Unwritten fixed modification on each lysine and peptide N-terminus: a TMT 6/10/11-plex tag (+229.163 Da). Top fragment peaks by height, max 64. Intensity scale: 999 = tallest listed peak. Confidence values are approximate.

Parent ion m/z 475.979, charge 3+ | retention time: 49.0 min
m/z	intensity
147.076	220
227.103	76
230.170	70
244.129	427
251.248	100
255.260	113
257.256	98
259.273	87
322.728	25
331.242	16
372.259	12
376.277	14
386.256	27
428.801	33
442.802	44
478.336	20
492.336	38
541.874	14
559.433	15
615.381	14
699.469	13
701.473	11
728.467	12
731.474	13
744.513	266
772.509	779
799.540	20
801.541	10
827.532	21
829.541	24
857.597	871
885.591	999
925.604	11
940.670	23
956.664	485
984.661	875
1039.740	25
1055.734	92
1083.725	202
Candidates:
  KGQLVVVPQ: high, 99%
Calculated mass: 1424.9121 Da
Bond coverage: 7 of 8
Precursor neutral mass: 1424.915 Da
Cleavage: one end was not made by the enzyme
Order not shown by the fragments: K1-G2
What each peak is:
147.076	220	y1
227.103	76	y2-NH3
230.170	70	intact tag
244.129	427	y2
251.248	100	?
255.260	113	?
257.256	98	?
259.273	87	?
322.728	25	b2++
331.242	16	?
372.259	12	?
376.277	14	?
386.256	27	?
428.801	33	?
442.802	44	?
478.336	20	?
492.336	38	?
541.874	14	?
559.433	15	a1
615.381	14	?
699.469	13	?
701.473	11	?
728.467	12	?
731.474	13	?
744.513	266	a3
772.509	779	b3
799.540	20	?
801.541	10	?
827.532	21	?
829.541	24	?
857.597	871	a4
885.591	999	b4
925.604	11	?
940.670	23	?
956.664	485	a5
984.661	875	b5
1039.740	25	?
1055.734	92	a6
1083.725	202	b6

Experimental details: Derived from Lathyrus oleraceus subsp. oleraceus. enzyme=trypsin. Instrument = Q Exactive.